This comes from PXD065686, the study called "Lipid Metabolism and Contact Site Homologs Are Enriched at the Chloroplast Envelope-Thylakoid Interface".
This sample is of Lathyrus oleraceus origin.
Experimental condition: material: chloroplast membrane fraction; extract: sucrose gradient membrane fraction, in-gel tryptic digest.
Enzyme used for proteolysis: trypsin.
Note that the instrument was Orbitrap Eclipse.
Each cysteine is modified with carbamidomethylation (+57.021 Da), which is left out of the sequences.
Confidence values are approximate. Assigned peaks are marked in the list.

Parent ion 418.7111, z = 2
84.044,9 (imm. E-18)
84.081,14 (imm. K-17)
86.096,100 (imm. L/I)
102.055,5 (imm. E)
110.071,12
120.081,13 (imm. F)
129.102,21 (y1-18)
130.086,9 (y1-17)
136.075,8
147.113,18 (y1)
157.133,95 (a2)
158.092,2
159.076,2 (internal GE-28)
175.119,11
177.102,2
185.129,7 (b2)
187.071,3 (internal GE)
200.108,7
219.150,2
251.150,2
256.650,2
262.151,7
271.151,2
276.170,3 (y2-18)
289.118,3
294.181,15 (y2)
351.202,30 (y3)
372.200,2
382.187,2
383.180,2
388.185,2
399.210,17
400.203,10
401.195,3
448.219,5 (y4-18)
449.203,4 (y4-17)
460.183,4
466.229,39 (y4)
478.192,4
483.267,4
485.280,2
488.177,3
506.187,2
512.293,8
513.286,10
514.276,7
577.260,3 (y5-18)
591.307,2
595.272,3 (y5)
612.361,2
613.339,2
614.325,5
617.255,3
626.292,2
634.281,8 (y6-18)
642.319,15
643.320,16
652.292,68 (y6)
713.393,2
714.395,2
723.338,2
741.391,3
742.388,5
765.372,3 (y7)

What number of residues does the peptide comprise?
Length: 8 residues.

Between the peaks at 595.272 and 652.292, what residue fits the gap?
For a gap of 57.020, the match is glycine (G), with residue mass 57.021.

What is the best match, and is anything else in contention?
AIGEN[+0.9840]GFK
How sure: 0.99

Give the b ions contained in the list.
b2.